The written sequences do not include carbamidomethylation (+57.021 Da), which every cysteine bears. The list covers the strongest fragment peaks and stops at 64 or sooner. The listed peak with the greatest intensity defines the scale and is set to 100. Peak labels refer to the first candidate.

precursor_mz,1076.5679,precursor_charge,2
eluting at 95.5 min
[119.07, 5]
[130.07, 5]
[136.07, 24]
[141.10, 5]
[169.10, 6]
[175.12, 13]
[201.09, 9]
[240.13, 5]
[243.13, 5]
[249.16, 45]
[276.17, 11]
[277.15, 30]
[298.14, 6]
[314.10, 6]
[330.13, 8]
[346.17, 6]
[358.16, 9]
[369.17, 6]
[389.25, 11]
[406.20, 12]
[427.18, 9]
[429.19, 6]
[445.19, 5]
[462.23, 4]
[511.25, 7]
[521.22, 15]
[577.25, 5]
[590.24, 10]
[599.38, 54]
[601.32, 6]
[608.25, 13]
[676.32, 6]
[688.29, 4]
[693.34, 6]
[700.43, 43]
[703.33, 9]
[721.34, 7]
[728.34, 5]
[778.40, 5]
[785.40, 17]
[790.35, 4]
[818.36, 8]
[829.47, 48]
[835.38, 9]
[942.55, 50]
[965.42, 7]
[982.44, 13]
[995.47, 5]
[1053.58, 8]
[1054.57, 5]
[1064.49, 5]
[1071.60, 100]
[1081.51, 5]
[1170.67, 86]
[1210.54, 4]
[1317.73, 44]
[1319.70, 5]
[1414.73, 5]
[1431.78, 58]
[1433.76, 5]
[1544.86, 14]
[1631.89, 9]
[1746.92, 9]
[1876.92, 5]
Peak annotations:
m/z 136.07: imm. Y
m/z 175.12: y1
m/z 243.13: internal LE
m/z 249.16: a2
m/z 276.17: y2
m/z 277.15: b2
m/z 358.16: internal LED
m/z 389.25: y3
m/z 406.20: b3
m/z 445.19: internal LEDS
m/z 462.23: internal SLNF
m/z 521.22: b4
m/z 590.24: b5-H2O
m/z 599.38: y5
m/z 608.25: b5
m/z 693.34: a6
m/z 700.43: y6
m/z 703.33: b6-H2O
m/z 721.34: b6
m/z 818.36: b7-NH3
m/z 829.47: y7
m/z 835.38: b7
m/z 942.55: y8
m/z 965.42: b8-NH3
m/z 982.44: b8
m/z 1053.58: y9-H2O
m/z 1054.57: y9-NH3
m/z 1064.49: b9-NH3
m/z 1071.60: y9
m/z 1081.51: b9
m/z 1170.67: y10
m/z 1317.73: y11
m/z 1431.78: y12
m/z 1544.86: y13
m/z 1631.89: y14
m/z 1746.92: y15
Top hit: YLEDSLNFVEIETPILTR
Confidence in the match: 0.99
Mods: none | Molecular formula: C98H154N22O32 | Theoretical neutral mass: 2151.1100 Da | Precursor mass error: +5.2 ppm | Explained intensity: 83% | Bond coverage: 15 of 17 | Protein match: Aminoacyl-transfer RNA synthetases class-II family profile domain-containing protein (AXG93_1913s1870, A0A176WL36) | Location: 247-264 | Protein's organism: Marchantia polymorpha | Measured neutral mass: 2151.121 Da | Order not fixed by the main ion series: Y1-L2, P14-I15

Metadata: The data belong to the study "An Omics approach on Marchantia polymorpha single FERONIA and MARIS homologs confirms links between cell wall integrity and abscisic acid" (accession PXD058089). The origin of the sample is Marchantia polymorpha. Conditions of this sample: run type: fraction series; material: thallus with rhizoids; pooled conditions: Tak-1, Tak-2, Mpfer-1, Mpmri-1; extract: strong cation exchange fractionation; fraction: SCX fraction 7. Protease used: trypsin. Mass spectrometer Q Exactive Plus, fragmentation HCD.